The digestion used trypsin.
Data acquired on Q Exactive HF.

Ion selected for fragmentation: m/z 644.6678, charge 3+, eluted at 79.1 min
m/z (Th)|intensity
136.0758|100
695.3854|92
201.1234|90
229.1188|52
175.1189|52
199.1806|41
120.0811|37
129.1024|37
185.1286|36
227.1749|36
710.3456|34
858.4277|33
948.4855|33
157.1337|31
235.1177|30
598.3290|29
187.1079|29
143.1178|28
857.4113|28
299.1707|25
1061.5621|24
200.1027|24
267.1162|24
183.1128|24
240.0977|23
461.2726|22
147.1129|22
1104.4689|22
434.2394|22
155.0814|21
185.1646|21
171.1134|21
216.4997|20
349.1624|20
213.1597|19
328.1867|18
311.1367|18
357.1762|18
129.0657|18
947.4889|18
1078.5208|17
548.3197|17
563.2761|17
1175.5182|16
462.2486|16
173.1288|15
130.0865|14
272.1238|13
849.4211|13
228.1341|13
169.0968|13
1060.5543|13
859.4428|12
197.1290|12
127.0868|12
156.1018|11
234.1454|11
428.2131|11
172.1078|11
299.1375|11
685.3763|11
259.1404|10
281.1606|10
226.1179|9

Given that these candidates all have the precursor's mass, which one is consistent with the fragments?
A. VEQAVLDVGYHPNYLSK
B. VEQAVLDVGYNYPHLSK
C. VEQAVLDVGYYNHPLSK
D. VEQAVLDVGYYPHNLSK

Answer D: VEQAVLDVGYYPHNLSK. Matched b and y fragment ions: 6 for A, 6 for B, 7 for C and 9 for D.

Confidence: very high, 99%
Labelled peaks:
136.08	Imm-Y
695.39	y6
201.12	a2
229.12	b2
129.10	y1-18
598.33	y5
299.17	QAV internal
461.27	y4
147.11	y1
349.16	PHN internal
328.19	VLD internal
357.18	b3
1078.52	y9
462.25	PHNL internal
130.09	y1-17
272.12	DVG internal
234.15	y2
428.21	b4